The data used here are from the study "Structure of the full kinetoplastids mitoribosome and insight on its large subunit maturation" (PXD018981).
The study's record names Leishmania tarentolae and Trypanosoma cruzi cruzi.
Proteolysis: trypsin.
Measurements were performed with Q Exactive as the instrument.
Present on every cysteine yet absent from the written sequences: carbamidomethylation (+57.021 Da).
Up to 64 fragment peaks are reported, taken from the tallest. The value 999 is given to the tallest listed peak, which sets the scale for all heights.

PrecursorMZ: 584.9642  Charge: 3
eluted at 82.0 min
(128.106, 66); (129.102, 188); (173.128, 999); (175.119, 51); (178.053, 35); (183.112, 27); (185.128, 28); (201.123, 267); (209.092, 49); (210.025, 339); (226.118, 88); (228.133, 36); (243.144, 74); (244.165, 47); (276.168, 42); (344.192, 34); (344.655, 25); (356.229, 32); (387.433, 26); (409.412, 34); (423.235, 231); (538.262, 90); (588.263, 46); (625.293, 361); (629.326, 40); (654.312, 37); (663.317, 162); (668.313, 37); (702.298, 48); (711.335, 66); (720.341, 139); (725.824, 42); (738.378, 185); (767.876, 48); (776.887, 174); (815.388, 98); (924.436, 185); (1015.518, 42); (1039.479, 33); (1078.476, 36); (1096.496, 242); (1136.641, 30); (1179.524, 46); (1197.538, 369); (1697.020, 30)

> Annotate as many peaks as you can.
173.128 [a2] | 175.119 [y1] | 183.112 [b2-18] | 201.123 [b2] | 228.133 [IN internal] | 243.144 [NK internal] | 276.168 [y2] | 344.192 [NKT internal] | 356.229 [INK internal] | 423.235 [y3] | 538.262 [y4] | 625.293 [y5] | 654.312 [y12-18(2+)] | 663.317 [y12(2+)] | 711.335 [y13-18(2+)] | 720.341 [y13(2+)] | 738.378 [y6] | 767.876 [y14-18(2+)] | 776.887 [y14(2+)] | 924.436 [y8] | 1015.518 [b10] | 1039.479 [y9] | 1078.476 [y10-18] | 1096.496 [y10] | 1179.524 [y11-18] | 1197.538 [y11]

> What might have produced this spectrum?
TVINKTGDGELSDFTR
Probability: 99%

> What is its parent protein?
Putative mitochondrial RNA binding complex 1 subunit (C3747_45g241, A0A2V2WXA4, Trypanosoma cruzi), residues 96 to 111 (other genes whose proteins hold it: 3).

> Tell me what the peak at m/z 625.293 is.
m/z 625.293 corresponds to y5, i.e. the last 5 residues (SDFTR), charge 1+.

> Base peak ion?
The peak at m/z 173.128 is assigned to a2, which represents the first 2 residues (TV), charge 1+, minus CO.